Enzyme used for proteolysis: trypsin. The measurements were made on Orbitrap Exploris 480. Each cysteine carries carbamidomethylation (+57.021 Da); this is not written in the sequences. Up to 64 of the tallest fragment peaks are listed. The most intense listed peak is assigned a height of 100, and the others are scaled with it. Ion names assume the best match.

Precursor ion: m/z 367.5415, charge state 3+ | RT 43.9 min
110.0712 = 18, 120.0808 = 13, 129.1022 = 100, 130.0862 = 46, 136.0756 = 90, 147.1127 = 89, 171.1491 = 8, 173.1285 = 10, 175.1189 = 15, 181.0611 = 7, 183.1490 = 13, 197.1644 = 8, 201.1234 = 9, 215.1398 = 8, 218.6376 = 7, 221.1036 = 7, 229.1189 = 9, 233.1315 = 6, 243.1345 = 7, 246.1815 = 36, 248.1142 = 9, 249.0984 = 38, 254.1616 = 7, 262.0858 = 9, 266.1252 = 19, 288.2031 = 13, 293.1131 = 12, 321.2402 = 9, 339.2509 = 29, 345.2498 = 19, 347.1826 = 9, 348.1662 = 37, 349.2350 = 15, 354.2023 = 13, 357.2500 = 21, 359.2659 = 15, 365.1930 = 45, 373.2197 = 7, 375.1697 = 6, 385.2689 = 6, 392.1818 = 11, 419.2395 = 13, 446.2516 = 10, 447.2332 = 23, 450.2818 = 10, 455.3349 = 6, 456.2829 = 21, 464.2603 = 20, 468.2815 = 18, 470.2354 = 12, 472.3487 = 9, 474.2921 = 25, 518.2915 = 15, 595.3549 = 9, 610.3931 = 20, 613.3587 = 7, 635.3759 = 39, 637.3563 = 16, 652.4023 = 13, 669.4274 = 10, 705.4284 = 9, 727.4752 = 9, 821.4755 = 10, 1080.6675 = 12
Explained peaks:
110.0712 → immonium H
129.1022 → y1-H2O
130.0862 → y1-NH3
136.0756 → immonium Y
147.1127 → y1
173.1285 → y3++
201.1234 → internal EV-CO
229.1189 → internal EV
246.1815 → y2
248.1142 → b2-H2O
249.0984 → b2-NH3
266.1252 → b2
293.1131 → internal YE
345.2498 → y3
347.1826 → b3-H2O
348.1662 → b3-NH3
365.1930 → b3
392.1818 → internal VYE
446.2516 → b4-H2O
447.2332 → b4-NH3
456.2829 → y4-H2O
464.2603 → b4
474.2921 → y4
637.3563 → y5
Assignment: QHVVYEVVK (99%)
Molecular formula: C51H81N13O14 | Precursor error: +0.1 ppm | Intensity explained: 60% | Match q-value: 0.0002